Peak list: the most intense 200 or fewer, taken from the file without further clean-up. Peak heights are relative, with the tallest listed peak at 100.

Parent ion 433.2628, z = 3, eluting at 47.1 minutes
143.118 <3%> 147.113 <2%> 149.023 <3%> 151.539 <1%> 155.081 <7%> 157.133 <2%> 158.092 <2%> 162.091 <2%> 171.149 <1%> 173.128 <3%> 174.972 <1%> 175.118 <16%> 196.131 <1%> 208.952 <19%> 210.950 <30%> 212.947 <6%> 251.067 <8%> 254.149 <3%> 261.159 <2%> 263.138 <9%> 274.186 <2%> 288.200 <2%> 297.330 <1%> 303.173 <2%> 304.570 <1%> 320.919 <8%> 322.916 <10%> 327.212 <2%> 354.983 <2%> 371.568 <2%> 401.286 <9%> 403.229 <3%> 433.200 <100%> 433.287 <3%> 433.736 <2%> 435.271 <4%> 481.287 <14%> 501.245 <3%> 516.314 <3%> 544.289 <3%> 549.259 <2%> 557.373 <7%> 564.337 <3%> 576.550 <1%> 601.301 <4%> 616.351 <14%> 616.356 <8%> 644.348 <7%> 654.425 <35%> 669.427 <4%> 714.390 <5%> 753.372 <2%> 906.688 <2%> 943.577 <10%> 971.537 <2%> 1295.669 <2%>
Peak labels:
143.118	a2
158.092	y1-NH3
175.118	y1
288.200	y2
327.212	b3
401.286	y3
481.287	b5
557.373	y4
564.337	y9++
616.356	a6
644.348	b6
654.425	y5
First choice: AVRPGYPK(fo)LIR (prob. 90%)
PTMs: formylation on K8
Molecular formula: C60H100N18O14
Calculated mass: 1296.7666 Da
Matched intensity: 27%
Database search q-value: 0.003
Source protein: Vitronectin (VTN, P04004)
Organism: Homo sapiens
Observed mass: 1296.767 Da

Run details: Material from Homo sapiens was analysed. Proteins were proteolysed with trypsin.